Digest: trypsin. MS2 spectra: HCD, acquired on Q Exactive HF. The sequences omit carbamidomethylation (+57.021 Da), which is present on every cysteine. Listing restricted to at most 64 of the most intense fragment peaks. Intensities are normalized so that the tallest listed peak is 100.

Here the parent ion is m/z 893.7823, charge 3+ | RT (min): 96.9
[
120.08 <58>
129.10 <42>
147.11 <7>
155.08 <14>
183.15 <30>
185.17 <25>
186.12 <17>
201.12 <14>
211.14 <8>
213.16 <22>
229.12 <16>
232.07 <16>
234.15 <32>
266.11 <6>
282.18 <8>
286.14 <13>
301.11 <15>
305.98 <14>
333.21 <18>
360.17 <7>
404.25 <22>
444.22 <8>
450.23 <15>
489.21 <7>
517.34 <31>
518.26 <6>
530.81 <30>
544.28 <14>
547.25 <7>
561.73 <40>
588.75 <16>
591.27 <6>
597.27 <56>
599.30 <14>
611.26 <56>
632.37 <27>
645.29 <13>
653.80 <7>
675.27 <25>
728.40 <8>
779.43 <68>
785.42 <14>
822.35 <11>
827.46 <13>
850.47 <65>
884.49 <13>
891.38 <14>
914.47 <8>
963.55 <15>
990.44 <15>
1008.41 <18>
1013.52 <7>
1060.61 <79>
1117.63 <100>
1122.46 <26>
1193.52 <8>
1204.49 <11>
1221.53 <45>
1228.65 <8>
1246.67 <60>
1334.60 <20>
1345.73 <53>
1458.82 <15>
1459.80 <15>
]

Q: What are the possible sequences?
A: ACKEGEFGENVIVEGPLAFDLAVSK, probability 0.99

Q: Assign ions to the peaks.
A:
120.08 → immonium F
129.10 → y1-H2O
147.11 → y1
155.08 → int GP
183.15 → int PL-CO
185.17 → int VI-CO
201.12 → int VE-CO
211.14 → int PL
213.16 → int VI
229.12 → int VE
232.07 → b2
234.15 → y2
282.18 → int PLA
286.14 → int VEG
301.11 → int GEN
333.21 → y3
360.17 → b3
404.25 → y4
489.21 → b4
517.34 → y5
530.81 → y10++
544.28 → int PLAFD
561.73 → b10++
611.26 → b11++
632.37 → y6
675.27 → b6
779.43 → y7
822.35 → b7
827.46 → y16-H2O++
850.47 → y8
963.55 → y9
1008.41 → b9
1060.61 → y10
1117.63 → y11
1122.46 → b10
1193.52 → a11
1204.49 → b11-NH3
1221.53 → b11
1228.65 → y12-H2O
1246.67 → y12
1334.60 → b12
1345.73 → y13
1458.82 → y14